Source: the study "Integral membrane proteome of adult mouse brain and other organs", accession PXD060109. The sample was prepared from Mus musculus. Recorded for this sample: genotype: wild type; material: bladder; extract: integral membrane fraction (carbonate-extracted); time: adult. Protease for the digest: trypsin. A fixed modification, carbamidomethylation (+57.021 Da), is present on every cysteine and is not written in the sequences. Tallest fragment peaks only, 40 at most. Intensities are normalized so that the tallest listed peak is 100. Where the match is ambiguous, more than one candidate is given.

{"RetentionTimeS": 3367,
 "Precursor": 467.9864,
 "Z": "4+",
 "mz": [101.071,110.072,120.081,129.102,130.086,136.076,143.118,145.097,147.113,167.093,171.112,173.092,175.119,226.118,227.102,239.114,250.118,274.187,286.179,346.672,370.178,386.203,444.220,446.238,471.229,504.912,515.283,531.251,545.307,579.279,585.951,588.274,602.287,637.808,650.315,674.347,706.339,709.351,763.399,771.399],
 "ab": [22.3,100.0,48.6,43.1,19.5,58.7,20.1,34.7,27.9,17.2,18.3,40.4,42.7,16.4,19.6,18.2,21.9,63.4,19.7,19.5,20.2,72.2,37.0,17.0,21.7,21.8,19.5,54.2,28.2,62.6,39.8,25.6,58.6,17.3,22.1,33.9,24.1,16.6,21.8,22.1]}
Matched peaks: 110.072 is Imm-H, 120.081 is Imm-F, 143.118 is a2, 171.112 is b2, 175.119 is y1, 239.114 is internal TH, 370.178 is y7++, 444.220 is y4, 471.229 is y13+++, 504.912 is y14+++, 531.251 is y5, 585.951 is y17+++, 588.274 is y11++, 602.287 is y6, 637.808 is y12++, 706.339 is y13++
Match: LGSVTHVTTFSHASPGN(deam)R
Estimated probability: 0.95
Backbone bonds with an ion: 11 of 17
Measured neutral mass: 1867.916 Da
Residues whose order the peaks leave open: S3-V4, T8-S11, P15-N17